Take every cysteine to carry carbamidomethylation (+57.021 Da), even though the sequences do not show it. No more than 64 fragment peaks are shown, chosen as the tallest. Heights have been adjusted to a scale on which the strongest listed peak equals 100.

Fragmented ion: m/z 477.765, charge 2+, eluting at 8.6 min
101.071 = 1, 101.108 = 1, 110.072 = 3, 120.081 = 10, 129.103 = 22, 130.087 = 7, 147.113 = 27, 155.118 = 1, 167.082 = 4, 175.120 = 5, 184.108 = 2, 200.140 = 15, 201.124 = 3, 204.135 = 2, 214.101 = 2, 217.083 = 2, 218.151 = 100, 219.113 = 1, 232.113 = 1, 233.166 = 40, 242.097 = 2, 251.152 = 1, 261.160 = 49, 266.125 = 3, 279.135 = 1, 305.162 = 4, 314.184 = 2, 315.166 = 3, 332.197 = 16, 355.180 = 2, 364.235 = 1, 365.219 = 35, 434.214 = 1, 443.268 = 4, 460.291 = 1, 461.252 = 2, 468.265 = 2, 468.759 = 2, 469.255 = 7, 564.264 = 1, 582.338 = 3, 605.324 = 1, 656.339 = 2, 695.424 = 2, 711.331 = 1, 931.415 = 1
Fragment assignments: [(147.11, "y1 +K"), (204.14, "y2 +G"), (332.20, "y3 +Q"), (469.26, "y4 +H"), (582.34, "y5 +I"), (695.42, "y6 +L"), (129.10, "y1-H2O"), (130.09, "y1-NH3"), (314.18, "y3-H2O"), (315.17, "y3-NH3"), (242.10, "b2-H2O"), (355.18, "b3-H2O"), (468.27, "b4-H2O"), (605.32, "b5-H2O"), (101.07, "a1"), (232.11, "a2"), (468.76, "parent-H2O²⁺"), (364.24, "int. LIH"), (101.11, "immonium K"), (110.07, "immonium H")]
Interpretation: QMLIHQGK, probability 0.99
Modifications: none | Chemical formula: C41H71N13O11S | Calculated monoisotopic mass: 953.5117 Da | Explained intensity: 27% | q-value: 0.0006 | Residues whose order the peaks leave open: Q1-M2

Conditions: Taxonomy: Arabidopsis thaliana. RNA polymerase V was affinity purified from an Arabidopsis thaliana T87 cell line stably expressing FLAG-tagged NRPE1 and analysed by LC-MS/MS to confirm its subunit composition, supporting a cryo-EM structure of the Pol V elongation complex bound to KTF1. A single run was acquired. Digested with trypsin. MS2 spectra: HCD, acquired on Q Exactive.